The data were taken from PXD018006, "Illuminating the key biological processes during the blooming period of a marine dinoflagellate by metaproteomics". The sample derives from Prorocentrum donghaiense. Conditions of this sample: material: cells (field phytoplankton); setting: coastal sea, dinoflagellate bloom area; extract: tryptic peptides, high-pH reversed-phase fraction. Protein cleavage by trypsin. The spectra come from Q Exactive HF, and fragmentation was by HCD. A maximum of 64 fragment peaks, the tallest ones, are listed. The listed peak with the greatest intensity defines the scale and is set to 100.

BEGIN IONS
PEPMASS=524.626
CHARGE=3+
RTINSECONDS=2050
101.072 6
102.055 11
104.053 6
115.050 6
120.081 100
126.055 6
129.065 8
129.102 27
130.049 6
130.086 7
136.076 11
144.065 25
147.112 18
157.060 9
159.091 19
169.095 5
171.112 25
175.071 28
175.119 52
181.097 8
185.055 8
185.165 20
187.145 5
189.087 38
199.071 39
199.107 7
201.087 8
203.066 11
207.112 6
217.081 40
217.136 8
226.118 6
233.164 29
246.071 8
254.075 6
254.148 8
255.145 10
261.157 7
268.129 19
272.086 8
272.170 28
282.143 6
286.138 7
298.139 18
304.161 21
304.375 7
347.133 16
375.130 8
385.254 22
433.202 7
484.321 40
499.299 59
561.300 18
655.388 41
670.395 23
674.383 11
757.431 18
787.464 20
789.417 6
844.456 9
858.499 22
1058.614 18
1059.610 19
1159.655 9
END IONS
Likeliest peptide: DSIPTSLALLKEER, probability 99%
Modified residues: none
Molecular formula: C68H118N18O24
Backbone bonds with an ion: 10 of 13
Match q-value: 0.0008
Protein: Uncharacterized protein (PCOR1329_LOCUS66701, A0ABN9WF15)
Residues the ladder does not order: D1-S2, I3-P4, S6-L7
Peaks accounted for:
| m/z | ion |
|---|---|
| 175.12 | y1 |
| 304.16 | y2 |
| 433.20 | y3 |
| 561.30 | y4 |
| 674.38 | y5 |
| 787.46 | y6 |
| 858.50 | y7 |
| 1058.61 | y9 |
| 1159.66 | y10 |
| 203.07 | b2 |
| 185.06 | b2-H2O |
| 298.14 | b3-H2O |
| 175.07 | a2 |
| 268.13 | int PTS-H2O |
| 286.14 | int PTS |
| 102.06 | E immonium |
| 1059.61 | y9 M+1 |